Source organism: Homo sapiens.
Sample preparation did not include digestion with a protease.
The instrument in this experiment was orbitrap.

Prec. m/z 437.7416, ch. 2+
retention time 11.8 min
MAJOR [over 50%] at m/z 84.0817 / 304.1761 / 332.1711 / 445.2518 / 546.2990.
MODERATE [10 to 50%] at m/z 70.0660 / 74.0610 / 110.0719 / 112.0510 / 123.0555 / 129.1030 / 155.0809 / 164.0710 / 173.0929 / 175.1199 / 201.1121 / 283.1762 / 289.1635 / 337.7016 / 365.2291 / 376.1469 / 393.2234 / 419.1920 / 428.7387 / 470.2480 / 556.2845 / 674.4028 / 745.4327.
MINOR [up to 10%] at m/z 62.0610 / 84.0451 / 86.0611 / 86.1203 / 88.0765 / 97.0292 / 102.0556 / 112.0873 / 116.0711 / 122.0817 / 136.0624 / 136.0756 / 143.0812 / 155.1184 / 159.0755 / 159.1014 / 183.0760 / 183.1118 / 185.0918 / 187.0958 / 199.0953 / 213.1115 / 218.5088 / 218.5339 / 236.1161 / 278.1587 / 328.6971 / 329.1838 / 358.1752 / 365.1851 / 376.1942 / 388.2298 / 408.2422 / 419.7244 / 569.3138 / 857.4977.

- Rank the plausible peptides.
  EAKTGVNR
Probability correct: 0.99

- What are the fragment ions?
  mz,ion
74.0610,imm T
84.0451,imm E-H2O
84.0817,imm K-NH3
102.0556,a1
112.0873,imm R-NH3
173.0929,a2
175.1199,y1
183.0760,b2-H2O
289.1635,y2
328.6971,y6-H2O^2
329.1838,b3
337.7016,y6^2
388.2298,y3
428.7387,precursor-H2O^2
445.2518,y4
546.2990,y5
674.4028,y6
745.4327,y7

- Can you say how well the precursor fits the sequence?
  The calculated m/z comes out at 437.7407, for an error of +2.1 ppm.